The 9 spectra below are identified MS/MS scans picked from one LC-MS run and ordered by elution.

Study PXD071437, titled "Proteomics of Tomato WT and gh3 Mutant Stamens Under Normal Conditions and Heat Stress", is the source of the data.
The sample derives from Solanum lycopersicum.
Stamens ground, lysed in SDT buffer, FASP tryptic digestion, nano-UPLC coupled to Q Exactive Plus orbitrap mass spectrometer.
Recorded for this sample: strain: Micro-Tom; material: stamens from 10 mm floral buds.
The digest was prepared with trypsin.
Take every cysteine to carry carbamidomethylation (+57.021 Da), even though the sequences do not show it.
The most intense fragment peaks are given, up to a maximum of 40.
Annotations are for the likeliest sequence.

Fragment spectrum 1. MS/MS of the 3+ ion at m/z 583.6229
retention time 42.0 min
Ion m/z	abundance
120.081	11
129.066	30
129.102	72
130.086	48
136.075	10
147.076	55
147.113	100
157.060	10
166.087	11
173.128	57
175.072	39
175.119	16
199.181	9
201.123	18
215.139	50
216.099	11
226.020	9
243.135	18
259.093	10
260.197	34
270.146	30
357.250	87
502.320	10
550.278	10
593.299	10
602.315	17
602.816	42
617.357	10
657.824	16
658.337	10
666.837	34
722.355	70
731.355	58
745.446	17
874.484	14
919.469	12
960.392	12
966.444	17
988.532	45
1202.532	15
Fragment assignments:
129.102,y_1-18
130.086,y_1-17
147.076,a_2
147.113,y_1
157.060,b_2-18
173.128,internal SI-28
175.072,b_2
201.123,internal SI
215.139,internal IE-28
216.099,internal SQ
243.135,internal IE
259.093,internal EE
260.197,y_2
270.146,b_3-18
502.320,y_4
602.315,y_10^2+
617.357,y_5
666.837,y_11^2+
722.355,y_12-18^2+
731.355,y_12^2+
745.446,y_6
874.484,y_7
988.532,y_8
Leading candidate: SSIEESQNEKDELLK (0.99)
Intensity explained: 72%
Backbone bonds with an ion: 11 of 14
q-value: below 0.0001
Stretches of unproven order: S6-Q7, E12-L13

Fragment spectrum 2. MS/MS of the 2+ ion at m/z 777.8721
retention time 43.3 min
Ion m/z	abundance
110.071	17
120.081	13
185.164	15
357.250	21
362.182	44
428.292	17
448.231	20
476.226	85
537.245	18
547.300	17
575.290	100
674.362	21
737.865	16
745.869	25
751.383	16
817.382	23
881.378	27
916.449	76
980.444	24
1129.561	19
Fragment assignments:
110.071,Imm-H
362.182,b_3
448.231,a_4
476.226,b_4
537.245,y_5
547.300,a_5
575.290,b_5
674.362,b_6
745.869,parent-64^2+
817.382,y_8-64
881.378,y_8
916.449,y_9-64
980.444,y_9
1129.561,y_11-64
Leading candidate: (pyro)-QLHNVVQTDAGSM(ox)R (0.90)
Intensity explained: 84%
Backbone bonds with an ion: 5 of 13
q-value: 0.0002
Stretches of unproven order: Q1-H3, Q7-D9, A10-R14

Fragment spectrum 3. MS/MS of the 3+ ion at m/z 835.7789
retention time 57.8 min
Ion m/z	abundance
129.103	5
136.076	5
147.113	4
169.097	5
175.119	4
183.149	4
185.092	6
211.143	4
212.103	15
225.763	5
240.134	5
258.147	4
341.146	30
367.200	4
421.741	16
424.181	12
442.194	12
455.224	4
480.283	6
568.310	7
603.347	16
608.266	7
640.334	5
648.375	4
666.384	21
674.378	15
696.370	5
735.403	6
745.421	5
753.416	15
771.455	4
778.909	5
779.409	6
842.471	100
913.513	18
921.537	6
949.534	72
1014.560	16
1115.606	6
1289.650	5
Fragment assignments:
129.103,y_1-18
147.113,y_1
169.097,internal AP
183.149,a_2
185.092,internal SP
211.143,b_2
212.103,internal PN
240.134,internal APA
258.147,y_2-17
341.146,internal PNE
367.200,internal PPTA
421.741,y_9^2+
442.194,internal PNET
455.224,internal PAAGSA
480.283,b_5
603.347,y_6
648.375,b_7-18
666.384,b_7
674.378,y_7
735.403,b_8-18
745.421,y_8
753.416,b_8
778.909,y_16^2+
779.409,y_16^2+ isotope
842.471,y_9
913.513,y_10
921.537,a_10
949.534,b_10
1014.560,y_11
1115.606,y_12
Leading candidate: LPPTASVSPVPNETTTAPAAGSAIQK (0.99)
Intensity explained: 88%
Backbone bonds with an ion: 13 of 25
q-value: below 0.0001
Stretches of unproven order: L1-P2, P3-A5, S6-V7, P9-V10, P11-T14, G21-Q25

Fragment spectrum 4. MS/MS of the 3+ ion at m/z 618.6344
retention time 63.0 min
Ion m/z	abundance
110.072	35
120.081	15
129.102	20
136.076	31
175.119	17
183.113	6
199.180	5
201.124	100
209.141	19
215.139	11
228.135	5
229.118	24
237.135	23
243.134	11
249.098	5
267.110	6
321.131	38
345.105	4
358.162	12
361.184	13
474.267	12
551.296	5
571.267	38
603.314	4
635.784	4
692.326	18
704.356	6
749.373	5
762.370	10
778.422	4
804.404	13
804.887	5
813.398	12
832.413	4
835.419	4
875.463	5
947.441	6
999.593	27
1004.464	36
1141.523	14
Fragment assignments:
110.072,Imm-H
175.119,y_1
201.124,a_2
215.139,internal LE-28
229.118,b_2
243.134,internal LE
249.098,internal EH-18
267.110,internal EH
358.162,b_3
361.184,y_3
474.267,y_4
571.267,y_10^2+
603.314,y_5
635.784,y_11^2+
692.326,y_12^2+
704.356,y_6
804.887,y_14-17^2+
813.398,y_14^2+
832.413,y_7
947.441,y_8
1004.464,y_9
1141.523,y_10
Leading candidate: DLEILEHGDQTEIGER (0.99)
Intensity explained: 62%
Backbone bonds with an ion: 13 of 15
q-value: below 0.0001
Stretches of unproven order: D1-L2, G14-E15

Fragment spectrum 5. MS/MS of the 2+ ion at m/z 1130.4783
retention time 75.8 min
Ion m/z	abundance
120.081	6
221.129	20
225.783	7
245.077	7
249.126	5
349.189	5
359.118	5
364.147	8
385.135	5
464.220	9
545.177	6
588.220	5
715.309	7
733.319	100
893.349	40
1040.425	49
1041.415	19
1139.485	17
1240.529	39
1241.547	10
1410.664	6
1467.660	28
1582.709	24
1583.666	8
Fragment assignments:
120.081,Imm-F
221.129,a_2
245.077,internal DE
249.126,b_2
349.189,y_3
359.118,internal DEN
364.147,b_3
385.135,internal PGDD
464.220,y_4
715.309,y_7-18
733.319,y_7
893.349,y_8
1040.425,y_9
1139.485,y_10
1240.529,y_11
1410.664,y_13
1467.660,y_14
1582.709,y_15
Leading candidate: TFDENADGGLTVFCPGDDAMK (0.99)
Intensity explained: 87%
Backbone bonds with an ion: 12 of 20
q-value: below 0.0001
Stretches of unproven order: T1-F2, E4-A6, G9-L10, P15-D17, A19-K21

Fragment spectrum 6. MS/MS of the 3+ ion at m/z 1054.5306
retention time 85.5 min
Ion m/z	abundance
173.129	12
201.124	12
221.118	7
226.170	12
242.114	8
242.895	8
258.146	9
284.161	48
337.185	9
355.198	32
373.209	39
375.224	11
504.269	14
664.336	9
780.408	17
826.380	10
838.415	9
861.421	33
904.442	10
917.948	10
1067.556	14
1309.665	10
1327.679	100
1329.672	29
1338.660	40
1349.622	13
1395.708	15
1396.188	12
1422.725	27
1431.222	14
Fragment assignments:
173.129,a_2
201.124,b_2
258.146,y_2-18
284.161,b_3-18
355.198,b_4-18
373.209,b_4
375.224,y_3
504.269,y_4
664.336,y_11^2+
780.408,y_6
861.421,b_16^2+
917.948,b_17^2+
1067.556,y_9
1309.665,y_11-18
1327.679,y_11
1329.672,b_24^2+
1338.660,y_23^2+
1422.725,y_12-18
Leading candidate: LSTAINDLANAHHSEFLPYSTVYLEVEK (0.90)
Intensity explained: 79%
Backbone bonds with an ion: 9 of 27
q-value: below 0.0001
Stretches of unproven order: L1-S2, T3-A4, N6-F16, P18-Y19, S20-V22, Y23-L24, V26-K28

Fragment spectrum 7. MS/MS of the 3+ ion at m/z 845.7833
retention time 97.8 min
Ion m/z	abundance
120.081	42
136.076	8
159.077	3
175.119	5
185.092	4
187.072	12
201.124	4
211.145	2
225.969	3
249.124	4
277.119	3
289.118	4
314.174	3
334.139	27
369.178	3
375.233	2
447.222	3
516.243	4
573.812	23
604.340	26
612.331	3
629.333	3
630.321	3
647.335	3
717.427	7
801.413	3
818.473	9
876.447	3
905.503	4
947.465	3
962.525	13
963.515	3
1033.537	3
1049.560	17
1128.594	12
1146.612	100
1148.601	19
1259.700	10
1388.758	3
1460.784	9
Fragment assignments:
120.081,Imm-F
159.077,a_2
175.119,y_1
185.092,internal PS
187.072,b_2
201.124,internal IS
211.145,internal LP
314.174,internal LAE
334.139,b_3
375.233,y_3
447.222,b_4
516.243,b_5-18
573.812,y_12^2+
604.340,y_6
629.333,b_6-18
647.335,b_6
717.427,y_7
801.413,b_8-18
818.473,y_8
876.447,b_9
905.503,y_9
962.525,y_10
1049.560,y_11
1128.594,y_12-18
1146.612,y_12
1259.700,y_13
Leading candidate: DAFISLTAGSLAELPSGSTIGTASLR (0.99)
Intensity explained: 83%
Backbone bonds with an ion: 15 of 25
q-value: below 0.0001
Stretches of unproven order: D1-A2, S5-L6, T7-G9, S10-E13, G21-A23, S24-L25

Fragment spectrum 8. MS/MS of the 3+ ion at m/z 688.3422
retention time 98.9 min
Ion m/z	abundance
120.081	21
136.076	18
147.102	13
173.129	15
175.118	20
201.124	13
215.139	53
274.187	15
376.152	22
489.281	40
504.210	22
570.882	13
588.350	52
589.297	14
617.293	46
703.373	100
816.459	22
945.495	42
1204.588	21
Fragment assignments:
136.076,Imm-Y
173.129,internal VT-28
175.118,y_1
201.124,internal VT
215.139,a_2
274.187,y_2
376.152,internal PYD
489.281,y_4
504.210,internal PYDQ
588.350,y_5
617.293,internal PYDQL
703.373,y_6
816.459,y_7
945.495,y_8
1204.588,y_10
Leading candidate: ELPYDQLMQELDVTNVR (0.99)
Intensity explained: 89%
Backbone bonds with an ion: 8 of 16
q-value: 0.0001
Stretches of unproven order: E1-L7, M8-Q9, T14-N15

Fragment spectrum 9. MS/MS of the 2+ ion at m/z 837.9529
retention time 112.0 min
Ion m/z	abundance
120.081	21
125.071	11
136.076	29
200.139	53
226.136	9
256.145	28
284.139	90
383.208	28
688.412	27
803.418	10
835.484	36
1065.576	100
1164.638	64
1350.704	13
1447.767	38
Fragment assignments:
120.081,Imm-F
200.139,a_2
256.145,internal PW-28
284.139,internal PW
383.208,internal PWV
688.412,y_6
835.484,y_7
1065.576,y_9
1164.638,y_10
1350.704,y_11
1447.767,y_12
Leading candidate: NIPWVTEFPFGVIR (0.90)
Intensity explained: 89%
Backbone bonds with an ion: 6 of 13
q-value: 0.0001
Stretches of unproven order: N1-I2, T6-E7, P9-R14